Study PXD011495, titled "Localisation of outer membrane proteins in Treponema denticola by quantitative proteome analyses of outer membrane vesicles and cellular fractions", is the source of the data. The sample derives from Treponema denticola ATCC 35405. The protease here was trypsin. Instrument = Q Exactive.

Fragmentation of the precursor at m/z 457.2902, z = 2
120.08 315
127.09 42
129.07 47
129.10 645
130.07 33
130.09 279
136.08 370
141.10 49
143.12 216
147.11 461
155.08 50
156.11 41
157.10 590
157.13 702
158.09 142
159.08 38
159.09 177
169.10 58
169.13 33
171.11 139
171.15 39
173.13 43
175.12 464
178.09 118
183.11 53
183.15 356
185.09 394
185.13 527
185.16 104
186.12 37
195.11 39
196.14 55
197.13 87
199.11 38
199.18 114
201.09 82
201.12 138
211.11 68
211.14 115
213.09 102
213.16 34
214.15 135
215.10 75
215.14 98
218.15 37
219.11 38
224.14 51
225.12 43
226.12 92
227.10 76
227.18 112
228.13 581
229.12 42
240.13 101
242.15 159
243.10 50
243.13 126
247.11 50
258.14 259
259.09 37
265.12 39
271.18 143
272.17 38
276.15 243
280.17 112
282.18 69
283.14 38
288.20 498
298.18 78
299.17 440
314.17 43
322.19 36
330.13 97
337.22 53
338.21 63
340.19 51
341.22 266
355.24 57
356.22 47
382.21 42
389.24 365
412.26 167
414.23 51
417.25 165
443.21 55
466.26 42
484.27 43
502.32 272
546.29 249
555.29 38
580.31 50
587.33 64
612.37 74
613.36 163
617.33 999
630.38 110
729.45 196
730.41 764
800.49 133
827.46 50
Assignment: LAVQILEK
Reliability: very strong
PTMs: none; Precursor error: +1.6 ppm; Cleavages seen: 7 of 7; Neutral mass: 912.566 Da
Ions assigned: 157.13 a2, 129.10 y1-18, 185.13 b2, 147.11 y1, 299.17 int. AVQ, 389.24 y3, 130.09 y1-17, 502.32 y4, 341.22 int. VQI, 258.14 y2-18, 276.15 y2, 729.45 y6, 412.26 b4, 613.36 y5-17, 800.49 y7, 630.38 y5, 612.37 y5-18, 338.21 int. ILE-18, 355.24 int. QIL, 356.22 int. ILE, 484.27 int. QILE